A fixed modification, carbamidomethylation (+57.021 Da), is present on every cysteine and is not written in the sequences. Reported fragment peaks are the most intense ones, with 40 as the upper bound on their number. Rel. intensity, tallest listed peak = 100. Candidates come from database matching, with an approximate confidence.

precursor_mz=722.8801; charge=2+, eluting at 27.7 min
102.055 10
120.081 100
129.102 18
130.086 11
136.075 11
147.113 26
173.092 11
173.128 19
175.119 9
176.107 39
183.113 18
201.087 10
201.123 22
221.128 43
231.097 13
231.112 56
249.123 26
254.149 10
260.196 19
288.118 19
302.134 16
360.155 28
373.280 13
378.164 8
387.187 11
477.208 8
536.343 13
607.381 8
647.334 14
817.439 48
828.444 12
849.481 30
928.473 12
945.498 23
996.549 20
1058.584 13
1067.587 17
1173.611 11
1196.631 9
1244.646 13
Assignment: VTADLQGIEETLR, probability 0.90
Modified residues: none; Formula: C61H105N17O23; Calculated monoisotopic mass: 1443.7569 Da; Precursor error: -7.8 ppm; From protein: Proline--tRNA ligase (proS, O26708); Measured neutral mass: 1443.746 Da; Residues whose order the peaks leave open: V1-T2, G7-I8, E9-L12
Assignments: 175.119 = y(1), 647.334 = y(5), 817.439 = y(7), 945.498 = y(8), 1058.584 = y(9), 1173.611 = y(10), 1244.646 = y(11), 201.123 = b(2), 387.187 = b(4), 928.473 = y(8)-NH3, 183.113 = b(2)-H2O, 254.149 = b(3)-H2O, 173.128 = a(2), 288.118 = int TAD, 102.055 = immonium E

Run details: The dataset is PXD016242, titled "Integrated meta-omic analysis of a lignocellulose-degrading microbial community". enzyme=trypsin. MS2 spectra: HCD, acquired on Q Exactive.